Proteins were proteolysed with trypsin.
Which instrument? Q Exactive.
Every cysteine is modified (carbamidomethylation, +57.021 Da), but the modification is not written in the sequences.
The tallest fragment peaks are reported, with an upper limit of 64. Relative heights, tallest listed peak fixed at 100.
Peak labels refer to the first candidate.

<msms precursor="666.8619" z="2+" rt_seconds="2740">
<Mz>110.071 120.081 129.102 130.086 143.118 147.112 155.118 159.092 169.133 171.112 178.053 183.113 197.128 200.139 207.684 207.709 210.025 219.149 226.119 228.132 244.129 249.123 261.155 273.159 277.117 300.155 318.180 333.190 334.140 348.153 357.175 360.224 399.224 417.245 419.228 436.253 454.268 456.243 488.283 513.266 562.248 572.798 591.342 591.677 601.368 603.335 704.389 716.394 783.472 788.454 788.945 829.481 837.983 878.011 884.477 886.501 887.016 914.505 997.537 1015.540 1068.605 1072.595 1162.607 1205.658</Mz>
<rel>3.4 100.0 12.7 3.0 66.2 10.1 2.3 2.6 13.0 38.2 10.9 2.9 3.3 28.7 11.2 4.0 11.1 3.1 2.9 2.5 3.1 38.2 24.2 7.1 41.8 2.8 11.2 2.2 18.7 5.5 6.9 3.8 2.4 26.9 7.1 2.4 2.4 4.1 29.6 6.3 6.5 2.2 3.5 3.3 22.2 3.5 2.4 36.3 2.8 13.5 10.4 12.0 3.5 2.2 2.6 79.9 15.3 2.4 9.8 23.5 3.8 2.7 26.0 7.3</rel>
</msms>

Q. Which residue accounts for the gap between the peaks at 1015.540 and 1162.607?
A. It works out to 147.067, which fits phenylalanine (F) (residue mass 147.068).

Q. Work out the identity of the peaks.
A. 120.081 = imm. F; 129.102 = y1-H2O; 130.086 = y1-NH3; 143.118 = a2; 147.112 = y1; 171.112 = b2; 228.132 = int AGV; 244.129 = y2-NH3; 249.123 = int FE-CO; 261.155 = y2; 277.117 = int FE; 300.155 = int EGI; 318.180 = b3; 334.140 = int FEG; 357.175 = int DIAG; 360.224 = y3; 399.224 = int GIDI; 417.245 = y4; 488.283 = y5; 572.798 = y11-H2O^2; 601.368 = y6; 716.394 = y7; 829.481 = y8; 886.501 = y9; 997.537 = y10-H2O; 1015.540 = y10; 1162.607 = y11

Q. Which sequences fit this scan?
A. AVFEGIDIAGVNK
Assignment confidence: 0.99